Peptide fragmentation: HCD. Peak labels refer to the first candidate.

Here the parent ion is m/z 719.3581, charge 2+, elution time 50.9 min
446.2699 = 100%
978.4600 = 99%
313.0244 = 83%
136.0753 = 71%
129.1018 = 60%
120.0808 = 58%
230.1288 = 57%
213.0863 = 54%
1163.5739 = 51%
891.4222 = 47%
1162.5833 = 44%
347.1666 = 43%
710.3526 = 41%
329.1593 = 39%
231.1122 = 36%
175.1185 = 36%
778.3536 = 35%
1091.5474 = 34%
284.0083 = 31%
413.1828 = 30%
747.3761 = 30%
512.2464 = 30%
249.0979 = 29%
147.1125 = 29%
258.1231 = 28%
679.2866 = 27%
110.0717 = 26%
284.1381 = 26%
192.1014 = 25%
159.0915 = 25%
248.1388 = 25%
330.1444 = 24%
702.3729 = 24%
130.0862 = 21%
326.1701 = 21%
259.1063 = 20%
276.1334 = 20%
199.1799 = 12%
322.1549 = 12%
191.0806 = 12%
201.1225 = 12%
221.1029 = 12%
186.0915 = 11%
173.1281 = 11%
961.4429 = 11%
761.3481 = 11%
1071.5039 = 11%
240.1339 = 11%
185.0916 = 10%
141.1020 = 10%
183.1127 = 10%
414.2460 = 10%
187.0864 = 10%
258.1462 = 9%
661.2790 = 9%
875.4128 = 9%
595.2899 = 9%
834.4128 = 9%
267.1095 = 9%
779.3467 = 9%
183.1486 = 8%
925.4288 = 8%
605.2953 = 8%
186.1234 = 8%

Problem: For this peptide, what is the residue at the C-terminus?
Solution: Arginine [R].

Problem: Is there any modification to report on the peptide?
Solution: No, there is none to report.

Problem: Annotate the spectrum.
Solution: 175.1185 [y1], 446.2699 [y4], 747.3761 [y6], 834.4128 [y7], 891.4222 [y8], 978.4600 [y9], 1091.5474 [y10], 1162.5833 [y11], 276.1334 [b2], 347.1666 [b3], 961.4429 [y9-17], 258.1231 [b2-18], 259.1063 [b2-17], 329.1593 [b3-18], 330.1444 [b3-17], 248.1388 [a2], 710.3526 [p-18(2+)], 173.1281 [int. LS-28], 183.1127 [int. LS-18], 201.1225 [int. LS], 240.1339 [int. LSG-18], 258.1462 [int. LSG], 120.0808 [immonium F], 159.0915 [immonium W]

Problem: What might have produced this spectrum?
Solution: QFALSGSWDGTLR
Match confidence: firm

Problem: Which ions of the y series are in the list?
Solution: y1, y4, y6, y7, y8, y9, y10 and y11.

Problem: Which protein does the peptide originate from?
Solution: Small ribosomal subunit protein RACK1 (RACK1, P63244), residues 76 to 88.